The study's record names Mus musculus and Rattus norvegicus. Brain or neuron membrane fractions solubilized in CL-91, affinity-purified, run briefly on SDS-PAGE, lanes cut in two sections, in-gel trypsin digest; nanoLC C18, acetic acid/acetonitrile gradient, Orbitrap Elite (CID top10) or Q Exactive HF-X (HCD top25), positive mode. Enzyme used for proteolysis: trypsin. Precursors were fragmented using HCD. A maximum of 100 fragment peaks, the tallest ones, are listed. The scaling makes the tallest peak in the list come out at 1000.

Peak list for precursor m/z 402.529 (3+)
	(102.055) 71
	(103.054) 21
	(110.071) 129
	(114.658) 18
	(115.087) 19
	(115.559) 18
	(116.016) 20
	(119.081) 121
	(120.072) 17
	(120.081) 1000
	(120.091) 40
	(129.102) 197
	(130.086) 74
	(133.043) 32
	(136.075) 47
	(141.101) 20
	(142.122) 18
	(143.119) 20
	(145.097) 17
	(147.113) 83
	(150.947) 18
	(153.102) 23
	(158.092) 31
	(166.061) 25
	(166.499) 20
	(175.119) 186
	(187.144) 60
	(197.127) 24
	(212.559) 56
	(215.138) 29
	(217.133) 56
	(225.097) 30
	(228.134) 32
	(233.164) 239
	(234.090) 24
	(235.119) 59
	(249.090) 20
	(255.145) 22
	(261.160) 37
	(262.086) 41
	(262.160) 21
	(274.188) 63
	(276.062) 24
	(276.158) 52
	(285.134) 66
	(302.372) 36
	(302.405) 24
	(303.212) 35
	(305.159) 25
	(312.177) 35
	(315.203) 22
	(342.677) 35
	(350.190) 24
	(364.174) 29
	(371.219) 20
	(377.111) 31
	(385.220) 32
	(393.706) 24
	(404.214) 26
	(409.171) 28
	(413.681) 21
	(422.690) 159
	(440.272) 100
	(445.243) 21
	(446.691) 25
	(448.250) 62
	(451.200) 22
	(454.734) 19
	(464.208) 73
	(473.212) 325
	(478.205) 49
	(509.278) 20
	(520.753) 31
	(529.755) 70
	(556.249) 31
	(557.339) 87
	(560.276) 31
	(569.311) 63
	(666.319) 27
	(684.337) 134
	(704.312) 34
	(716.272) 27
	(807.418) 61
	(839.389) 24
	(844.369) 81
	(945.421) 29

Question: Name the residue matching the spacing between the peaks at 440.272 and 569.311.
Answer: With a residue mass of 129.043, glutamate (E) matches the gap of 129.039.

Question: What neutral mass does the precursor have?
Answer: Neutral mass: 1204.565 Da; formula: (m/z − 1.00728) × 3.

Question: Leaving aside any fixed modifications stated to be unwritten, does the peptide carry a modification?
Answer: Yes, it carries carbamidomethylation on C4.

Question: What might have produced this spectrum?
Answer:
1. FLTC[+57.0215]DEHRK [99%]

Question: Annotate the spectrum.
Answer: 120.081 [Imm-F], 473.212 [y7++], 233.164 [a2], 129.102 [y1-H2O], 422.690 [y6++], 684.337 [y5], 110.071 [Imm-H], 440.272 [y3], 147.113 [y1], 844.369 [y6], 130.086 [y1-NH3], 464.208 [y7-H2O++], 102.055 [Imm-E], 529.755 [y8++], 569.311 [y4], 187.144 [internal LT-CO], 276.158 [y4-H2O++], 262.086 [internal TC[+57.0215]], 261.160 [b2], 303.212 [y2], 342.677 [y5++], 133.043 [Imm-C(cam)], 520.753 [y8-H2O++], 377.111 [internal TC[+57.0215]D], 215.138 [internal LT], 945.421 [y7], 197.127 [internal LT-H2O], 234.090 [internal TC[+57.0215]-CO], 276.062 [internal C[+57.0215]D], 413.681 [y6-H2O++]

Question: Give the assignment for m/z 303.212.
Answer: The peak at m/z 303.212 comes from y2, that is, the last 2 residues (RK), charge 1+.

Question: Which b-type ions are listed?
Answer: b2.

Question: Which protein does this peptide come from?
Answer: Inositol 1,4,5-trisphosphate-gated calcium channel ITPR1 (Itpr1, P11881, Mus musculus), residues 250 to 258; the same sequence is also encoded elsewhere (other genes: 1).

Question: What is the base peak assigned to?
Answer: m/z 120.081 is identified as Imm-F, representing the immonium ion of phenylalanine.